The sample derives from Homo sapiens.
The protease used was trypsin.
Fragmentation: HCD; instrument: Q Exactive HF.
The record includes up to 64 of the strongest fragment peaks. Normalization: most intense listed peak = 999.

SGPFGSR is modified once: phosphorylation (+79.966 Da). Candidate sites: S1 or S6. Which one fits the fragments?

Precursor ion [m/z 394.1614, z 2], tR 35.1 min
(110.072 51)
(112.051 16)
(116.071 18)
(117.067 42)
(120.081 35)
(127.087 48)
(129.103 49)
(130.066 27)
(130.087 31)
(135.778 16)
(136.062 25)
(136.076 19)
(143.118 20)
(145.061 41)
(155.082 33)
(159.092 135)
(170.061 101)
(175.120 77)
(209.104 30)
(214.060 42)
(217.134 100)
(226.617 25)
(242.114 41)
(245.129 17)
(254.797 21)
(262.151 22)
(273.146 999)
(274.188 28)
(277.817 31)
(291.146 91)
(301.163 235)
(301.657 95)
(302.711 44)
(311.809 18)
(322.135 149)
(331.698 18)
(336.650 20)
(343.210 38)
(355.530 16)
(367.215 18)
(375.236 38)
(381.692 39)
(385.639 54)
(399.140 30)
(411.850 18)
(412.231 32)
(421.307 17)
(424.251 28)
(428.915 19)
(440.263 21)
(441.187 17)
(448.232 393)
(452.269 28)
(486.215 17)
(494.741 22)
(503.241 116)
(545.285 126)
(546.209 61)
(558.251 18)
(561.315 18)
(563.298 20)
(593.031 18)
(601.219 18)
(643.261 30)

The assignment to S6 agrees with b(2) at 145.061, y(5)^2 at 322.135 and y(4) at 546.209, while the assignment to S1 does not. S6 bears the modification, and the peptide is SGPFGS(+79.97)R.

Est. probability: 99%
Annotation: y(5)-H3PO4^2 (273.146); y(4)-H3PO4 (448.232); y(3)-H3PO4 (301.163); y(5)^2 (322.135); y(5)-H3PO4 (545.285); int PF-CO (217.134); y(6)-H3PO4^2 (301.657); y(1) (175.120); y(4) (546.209); int GP-CO (127.087); a(2) (117.067); b(2) (145.061); b(3) (242.114); immonium F (120.081); int GP (155.082); y(5) (643.261); y(3) (399.140); int PF (245.129)